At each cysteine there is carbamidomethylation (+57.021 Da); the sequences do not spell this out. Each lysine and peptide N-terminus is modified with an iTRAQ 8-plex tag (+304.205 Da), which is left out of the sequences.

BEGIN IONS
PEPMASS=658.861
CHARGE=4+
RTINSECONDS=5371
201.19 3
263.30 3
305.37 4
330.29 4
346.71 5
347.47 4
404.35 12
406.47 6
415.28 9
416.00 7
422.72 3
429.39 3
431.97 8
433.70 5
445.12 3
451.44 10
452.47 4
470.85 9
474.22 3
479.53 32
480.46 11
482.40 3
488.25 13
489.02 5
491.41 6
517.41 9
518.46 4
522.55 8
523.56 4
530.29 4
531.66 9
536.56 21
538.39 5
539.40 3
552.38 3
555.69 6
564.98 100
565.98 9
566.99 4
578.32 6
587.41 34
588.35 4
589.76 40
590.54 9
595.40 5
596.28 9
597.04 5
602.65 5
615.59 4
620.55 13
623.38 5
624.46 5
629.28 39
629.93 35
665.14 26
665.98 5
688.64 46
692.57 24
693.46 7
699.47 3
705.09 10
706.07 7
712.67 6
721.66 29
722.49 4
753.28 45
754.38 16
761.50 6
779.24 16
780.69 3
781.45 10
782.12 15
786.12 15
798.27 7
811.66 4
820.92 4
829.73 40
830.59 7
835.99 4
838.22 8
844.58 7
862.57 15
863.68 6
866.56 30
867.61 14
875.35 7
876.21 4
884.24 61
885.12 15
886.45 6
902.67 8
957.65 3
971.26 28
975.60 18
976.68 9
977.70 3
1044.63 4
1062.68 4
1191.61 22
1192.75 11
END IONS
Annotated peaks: y1 +K (451.44); y2 +S (538.39); y3 +G (595.40); y4 +P (692.57); y5^2 +H (415.28); y7^2 +LE (536.56); y8^2 +G (564.98); y9^2 +E (629.28); y10^2 +A (665.14); y11^2 +L (721.66); y12^2 +E (786.12); b1 +V (404.35); b2 +L (517.41); b4 +ED (761.50); b5 +T (862.57); b6 +L (975.60); b7 +S (1062.68); b8 +E (1191.61); b10^2 +LA (688.64); b11^2 +E (753.28); b12^2 +G (781.45); b13^2 +L (838.22); b14^2 +E (902.67); b15^2 +H (971.26); y9-18^2 (620.55); b5-18 (844.58); b6-18 (957.65); b7-18 (1044.63); y13^2 or y5 (829.73); y1 isotope (452.47); b2 isotope (518.46); y4 isotope (693.46); b5 isotope (863.68); b6 isotope (976.68); b8 isotope (1192.75)
Match: VLEDTLSELAEGLEHPGSK (high, 99%)
Chemical formula: C101[13C]14H190N28[15N]2O39
Monoisotopic mass: 2631.4217 Da
Share of listed intensity explained: 51%
Bond coverage: 17 of 18
Measured neutral mass: 2631.415 Da
Order not fixed by the main ion series: E3-D4

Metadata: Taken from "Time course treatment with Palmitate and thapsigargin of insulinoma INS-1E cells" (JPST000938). Sample: Rattus rattus. Experimental condition: material: INS-1E insulinoma cells; strain: INS-1E. The digesting enzyme was trypsin. For these measurements the instrument was LTQ Orbitrap Velos and fragmentation was done by CID. Fragment m/z values are accurate only to about 0.5.